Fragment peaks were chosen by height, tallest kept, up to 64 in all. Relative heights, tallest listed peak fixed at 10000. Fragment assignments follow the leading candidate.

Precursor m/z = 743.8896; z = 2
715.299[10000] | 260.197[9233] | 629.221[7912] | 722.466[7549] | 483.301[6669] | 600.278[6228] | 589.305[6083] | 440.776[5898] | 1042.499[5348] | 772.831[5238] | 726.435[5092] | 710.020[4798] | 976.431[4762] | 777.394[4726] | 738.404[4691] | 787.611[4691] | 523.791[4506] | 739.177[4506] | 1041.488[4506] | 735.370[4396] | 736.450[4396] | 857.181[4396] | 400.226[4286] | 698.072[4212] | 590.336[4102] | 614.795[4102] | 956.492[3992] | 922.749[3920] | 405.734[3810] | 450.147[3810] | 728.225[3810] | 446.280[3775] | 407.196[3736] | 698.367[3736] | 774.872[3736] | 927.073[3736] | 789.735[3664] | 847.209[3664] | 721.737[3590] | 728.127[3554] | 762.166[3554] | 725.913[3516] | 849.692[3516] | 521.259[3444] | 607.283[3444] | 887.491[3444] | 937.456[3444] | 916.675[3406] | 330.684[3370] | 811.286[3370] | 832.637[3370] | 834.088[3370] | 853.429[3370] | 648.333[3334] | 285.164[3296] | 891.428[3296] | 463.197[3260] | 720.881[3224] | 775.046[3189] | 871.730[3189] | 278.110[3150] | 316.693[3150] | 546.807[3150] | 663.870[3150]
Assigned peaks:
260.197 → y2 +LK
446.280 → y3 +W
887.491 → y7
285.164 → b3 +AGR
600.278 → b6 +EAD
715.299 → b7 +D
1041.488 → b10 +IVN
521.259 → b10++
735.370 → parent-NH3++
1042.499 → b10 13C
Candidate: AGREADDIVNWLK (fairly confident)
Molecular formula: C65H103N19O21 | Calculated monoisotopic mass: 1485.7576 Da | Matched intensity: 20% | Protein match: Protein disulfide-isomerase (P4hb, P09103) | Location: 120-132 | Taxon: Mus musculus | Neutral mass: 1485.765 Da | Stretches of unproven order: A1-R3, E4-D6, I8-N10, L12-K13

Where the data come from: The sample under study is from Mus musculus. The sample: material: pancreas; extract: endogenous peptide extract. Enzyme field: none; sample not digested. The mass spectrometer used for acquisition was timsTOF HT.